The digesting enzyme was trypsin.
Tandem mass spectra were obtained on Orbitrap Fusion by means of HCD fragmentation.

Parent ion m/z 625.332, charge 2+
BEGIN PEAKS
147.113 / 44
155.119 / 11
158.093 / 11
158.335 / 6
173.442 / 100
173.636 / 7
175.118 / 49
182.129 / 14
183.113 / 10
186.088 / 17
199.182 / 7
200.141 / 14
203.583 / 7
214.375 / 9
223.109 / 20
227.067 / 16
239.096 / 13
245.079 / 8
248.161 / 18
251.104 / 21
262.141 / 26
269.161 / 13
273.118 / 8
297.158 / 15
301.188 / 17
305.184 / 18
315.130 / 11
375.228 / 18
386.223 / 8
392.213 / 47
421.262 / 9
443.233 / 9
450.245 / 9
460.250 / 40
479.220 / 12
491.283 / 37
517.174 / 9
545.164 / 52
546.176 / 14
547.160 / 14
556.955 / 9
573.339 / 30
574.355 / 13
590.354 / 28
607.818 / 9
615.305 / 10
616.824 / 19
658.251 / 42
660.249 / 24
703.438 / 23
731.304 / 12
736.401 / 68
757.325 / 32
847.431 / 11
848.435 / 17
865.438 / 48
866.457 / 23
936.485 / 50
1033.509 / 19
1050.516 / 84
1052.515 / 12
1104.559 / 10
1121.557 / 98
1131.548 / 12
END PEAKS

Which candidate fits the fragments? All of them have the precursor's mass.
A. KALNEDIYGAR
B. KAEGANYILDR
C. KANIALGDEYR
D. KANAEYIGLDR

D fits best. How many b and y ions does each candidate match? 4 for A, 5 for B, 5 for C and 10 for D.

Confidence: firm, 99%
Explained peaks: 158.09 [y1-NH3], 175.12 [y1], 182.13 [b2-H2O], 183.11 [b2-NH3], 186.09 [int(AN)], 200.14 [b2], 273.12 [y2-NH3], 297.16 [b3-NH3], 315.13 [int(NAE)], 443.23 [y4-NH3], 460.25 [y4], 573.34 [y5], 616.82 [p-NH3^2], 736.40 [y6], 847.43 [b8], 865.44 [y7], 936.49 [y8], 1033.51 [y9-NH3], 1050.52 [y9], 1121.56 [y10]